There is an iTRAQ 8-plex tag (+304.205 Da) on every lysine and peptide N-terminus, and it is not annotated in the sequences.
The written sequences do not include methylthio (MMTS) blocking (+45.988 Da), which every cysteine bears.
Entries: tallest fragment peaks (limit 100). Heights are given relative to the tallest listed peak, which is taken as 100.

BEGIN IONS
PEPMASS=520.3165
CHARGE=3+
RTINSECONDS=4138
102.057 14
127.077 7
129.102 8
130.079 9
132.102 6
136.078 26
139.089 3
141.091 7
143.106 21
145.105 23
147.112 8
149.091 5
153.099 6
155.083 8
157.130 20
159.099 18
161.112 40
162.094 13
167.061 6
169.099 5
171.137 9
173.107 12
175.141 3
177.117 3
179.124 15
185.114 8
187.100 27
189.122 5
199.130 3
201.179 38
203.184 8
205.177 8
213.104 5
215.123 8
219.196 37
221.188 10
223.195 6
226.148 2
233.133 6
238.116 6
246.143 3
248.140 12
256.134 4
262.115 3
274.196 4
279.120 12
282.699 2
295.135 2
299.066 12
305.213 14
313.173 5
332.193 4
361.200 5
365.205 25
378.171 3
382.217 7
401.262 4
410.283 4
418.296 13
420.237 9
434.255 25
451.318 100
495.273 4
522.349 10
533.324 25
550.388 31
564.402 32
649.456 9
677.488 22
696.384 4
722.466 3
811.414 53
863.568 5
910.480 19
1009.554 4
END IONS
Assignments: [(136.078, "Y immonium"), (305.213, "tag ion"), (434.255, "b1"), (451.318, "y1"), (533.324, "b2"), (550.388, "y2"), (649.456, "y3"), (696.384, "b3"), (811.414, "b4"), (910.480, "b5"), (1009.554, "b6")]
Plausible peptides:
* EVYDVVVK (99%)
Modifications: only the fixed ones
Elemental formula: C58[13C]14H119N15[15N]2O20
Calculated monoisotopic mass: 1557.9228 Da
Precursor error: +3.1 ppm
Cleavages seen: 7 of 7
Protein: Long-chain-fatty-acid--CoA ligase (LLUT_LOCUS33076, A0AAV1YD82)
Residues: 83-90
Precursor neutral mass: 1557.928 Da
Order not fixed by the main ion series: none

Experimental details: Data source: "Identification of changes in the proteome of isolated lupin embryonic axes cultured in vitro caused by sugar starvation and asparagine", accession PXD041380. Species in the dataset: Lupinus albus and Lupinus mutabilis. Conditions of this sample: material: embryonic axes; time: 96 h in vitro culture; medium: Heller medium. The sample was digested using trypsin. The instrument used was Q Exactive.